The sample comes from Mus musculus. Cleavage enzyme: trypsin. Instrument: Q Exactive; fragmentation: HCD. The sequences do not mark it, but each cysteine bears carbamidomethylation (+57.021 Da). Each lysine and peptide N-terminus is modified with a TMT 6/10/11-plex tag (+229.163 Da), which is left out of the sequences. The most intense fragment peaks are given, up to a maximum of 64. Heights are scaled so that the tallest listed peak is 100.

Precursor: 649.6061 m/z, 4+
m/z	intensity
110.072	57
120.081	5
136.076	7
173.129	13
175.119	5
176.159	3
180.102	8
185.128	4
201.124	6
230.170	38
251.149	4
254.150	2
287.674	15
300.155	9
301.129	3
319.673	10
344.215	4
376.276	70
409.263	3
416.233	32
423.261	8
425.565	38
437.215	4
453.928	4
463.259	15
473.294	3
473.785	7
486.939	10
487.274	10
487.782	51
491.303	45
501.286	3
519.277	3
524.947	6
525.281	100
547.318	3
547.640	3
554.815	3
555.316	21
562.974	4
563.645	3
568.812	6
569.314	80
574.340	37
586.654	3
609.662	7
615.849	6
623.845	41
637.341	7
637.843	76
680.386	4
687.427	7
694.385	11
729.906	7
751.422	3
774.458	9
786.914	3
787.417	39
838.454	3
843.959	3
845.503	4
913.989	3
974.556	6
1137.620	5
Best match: EKEEYHLADLASLM[+15.9949]DK
ID confidence: 0.99
Mods: oxidation on M14; Precursor error: +3.2 ppm; Intensity explained: 81%; Bonds covered: 13 of 15; Protein match: Small ribosomal subunit protein mS27 (Mrps27, Q8BK72); Location: 44-59; Observed mass: 2594.395 Da; Order not fixed by the main ion series: E1-E3
Peak identities:
y(1)+ 376.276
y(2)+ 491.303
y(3)++ 319.673
y(4)+ 751.422
y(5)+ 838.454
b(3)++ 423.261
b(4)+ 974.556
b(4)++ 487.782
b(5)+ 1137.620
b(5)++ 569.314
b(6)++ 637.843
b(6)+++ 425.565
b(7)++ 694.385
b(7)+++ 463.259
b(8)++ 729.906
b(8)+++ 486.939
b(9)++ 787.417
b(9)+++ 525.281
b(10)++ 843.959
b(10)+++ 562.974
b(11)+++ 586.654
y(2)-H2O+ 473.294
y(3)-CH4SO+ 574.340
y(3)-CH4SO++ 287.674
y(4)-CH4SO+ 687.427
y(5)-CH4SO+ 774.458
b(12)-H2O++ 913.989
int. SL-CO 173.129
int. LA 185.128
int. SL 201.124
int. HL 251.149
int. LAD 300.155
int. YH 301.129
int. HLAD 437.215
imm. H 110.072
imm. Y 136.076
cleaved tag 230.170
b(8)+++ M+1 487.274